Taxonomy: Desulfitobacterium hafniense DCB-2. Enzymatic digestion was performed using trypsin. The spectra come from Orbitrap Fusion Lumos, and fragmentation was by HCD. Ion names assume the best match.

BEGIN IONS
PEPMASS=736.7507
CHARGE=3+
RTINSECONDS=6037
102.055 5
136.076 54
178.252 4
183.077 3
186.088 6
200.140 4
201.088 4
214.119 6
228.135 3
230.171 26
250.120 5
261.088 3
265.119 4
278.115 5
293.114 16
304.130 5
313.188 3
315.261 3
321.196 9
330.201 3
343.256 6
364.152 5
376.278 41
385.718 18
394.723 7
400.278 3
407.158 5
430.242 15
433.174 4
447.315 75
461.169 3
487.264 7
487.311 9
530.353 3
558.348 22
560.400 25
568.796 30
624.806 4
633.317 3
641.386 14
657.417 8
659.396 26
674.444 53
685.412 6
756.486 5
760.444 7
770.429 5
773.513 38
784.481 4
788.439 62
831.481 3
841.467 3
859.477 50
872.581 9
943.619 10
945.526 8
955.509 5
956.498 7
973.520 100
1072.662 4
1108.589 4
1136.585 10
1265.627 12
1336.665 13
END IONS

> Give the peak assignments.
102.055 -> imm E | 136.076 -> imm Y | 183.077 -> internal-EA-H2O | 186.088 -> internal-AN | 200.140 -> internal-NL-CO | 201.088 -> internal-EA | 214.119 -> internal-VN | 228.135 -> internal-NL | 230.171 -> cleaved tag | 250.120 -> internal-NY-CO | 265.119 -> internal-YE-CO | 278.115 -> internal-NY | 293.114 -> internal-YE | 313.188 -> internal-VVN | 315.261 -> a1 | 343.256 -> b1 | 364.152 -> internal-YEA | 376.278 -> y1 | 400.278 -> b2 | 407.158 -> internal-NYE | 447.315 -> y2 | 487.311 -> b3 | 530.353 -> a4 | 558.348 -> b4 | 560.400 -> y3 | 641.386 -> b5-H2O | 657.417 -> y4-NH3 | 659.396 -> b5 | 674.444 -> y4 | 756.486 -> y5-NH3 | 760.444 -> a6 | 770.429 -> b6-H2O | 773.513 -> y5 | 788.439 -> b6 | 831.481 -> a7 | 841.467 -> b7-H2O | 859.477 -> b7 | 872.581 -> y6 | 943.619 -> y7 | 945.526 -> a8 | 955.509 -> b8-H2O | 956.498 -> b8-NH3 | 973.520 -> b8 | 1072.662 -> y8 | 1108.589 -> a9 | 1136.585 -> b9 | 1265.627 -> b10 | 1336.665 -> b11

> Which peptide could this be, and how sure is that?
(+229.16)-IGSATEANYEAVVNLAK(+229.16), secure

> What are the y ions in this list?
y1, y2, y3, y4, y5, y6, y7 and y8.

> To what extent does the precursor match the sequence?
The calculated m/z comes out at 736.7474, for an error of +4.5 ppm.